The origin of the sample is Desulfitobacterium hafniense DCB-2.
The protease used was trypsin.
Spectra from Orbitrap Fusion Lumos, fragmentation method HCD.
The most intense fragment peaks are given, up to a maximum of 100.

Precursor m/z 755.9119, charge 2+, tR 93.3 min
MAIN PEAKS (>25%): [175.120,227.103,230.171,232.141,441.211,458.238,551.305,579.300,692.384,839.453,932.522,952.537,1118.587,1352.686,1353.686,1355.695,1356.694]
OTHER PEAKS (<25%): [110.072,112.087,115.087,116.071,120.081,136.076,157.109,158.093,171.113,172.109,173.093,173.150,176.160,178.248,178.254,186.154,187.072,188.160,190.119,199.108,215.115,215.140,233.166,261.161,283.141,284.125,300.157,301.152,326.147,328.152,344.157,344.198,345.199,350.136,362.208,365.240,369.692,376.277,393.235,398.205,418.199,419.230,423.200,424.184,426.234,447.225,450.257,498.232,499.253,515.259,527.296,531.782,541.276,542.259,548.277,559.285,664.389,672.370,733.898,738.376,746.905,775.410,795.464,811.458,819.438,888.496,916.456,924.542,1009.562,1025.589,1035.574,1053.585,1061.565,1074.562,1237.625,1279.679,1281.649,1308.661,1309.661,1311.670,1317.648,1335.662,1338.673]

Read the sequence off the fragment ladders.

For the precursor at m/z 755.9119 in charge state 2+, the neutral mass is 1509.809 Da.

y series, reading in from the C-terminus, initial value water plus a proton (19.018):
y1 175.120: +156.102 = R
y2 232.141: +57.021 = G
y4 458.238: +226.097 = a gap, perhaps E + P
y5 559.285: +101.047 = T
y6 672.370: +113.085 = L/I
y7 819.438: +147.068 = F
y8 932.522: +113.084 = L/I
y9 1061.565: +129.043 = E
y10 1118.587: +57.022 = G
The gap from the last y ion to the whole peptide (MH+) is 392.23, which corresponds to Y with the terminal +229.16

b ions read from the N-terminal end; the starting point is a proton (1.007):
b1 393.235: +392.228 = Y with the terminal +229.16
b2 450.257: +57.022 = G
b3 579.300: +129.043 = E
b4 692.384: +113.084 = L/I
b5 839.453: +147.069 = F
b6 952.537: +113.084 = L/I
b7 1053.585: +101.048 = T
b9 1279.679: +226.094 = a gap, perhaps E + P
From the last b ion to the whole peptide (MH+, less water): 213.13 = a gap, perhaps G + R, or N + V

Putting the steps together: [TMT6plex]-YGELFLT<gap 226.094>GR. This is not a full sequence. Read L as L or I.

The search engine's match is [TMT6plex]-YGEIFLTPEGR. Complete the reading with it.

226.094 Da is PE, whose residues add up to 226.095.
Whole peptide: calculated 1509.803 Da, measured 1509.809.

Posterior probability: 99%
Peak assignments: 579.300 b3; 230.171 cleaved tag; 839.453 b5; 692.384 b4; 232.141 y2; 1118.587 y10; 952.537 b6; 441.211 y4-17; 458.238 y4; 175.120 y1; 932.522 y8; 551.305 a3; 227.103 int. PE; 393.235 b1; 365.240 a1; 1053.585 b7; 199.108 int. TP; 811.458 a5; 819.438 y7; 120.081 imm(F); 664.389 a4; 158.093 y1-17; 450.257 b2; 559.285 y5; 215.115 y2-17; 924.542 a6; 672.370 y6; 284.125 int. PEG; 1035.574 b7-18; 300.157 int. GEI; 261.161 int. IF; 1061.565 y9; 233.166 int. IF-28; 187.072 int. GE; 136.076 imm(Y); 1025.589 a7; 542.259 y5-17; 746.905 p-18^2+; 215.140 int. LT; 112.087 imm(R-17); 344.157 y3-17; 1279.679 b9; 447.225 int. GEIF; 328.152 int. TPE; 171.113 int. TP-28; 541.276 y5-18; 157.109 y1-18; 362.208 int. FLT; 344.198 int. FLT-18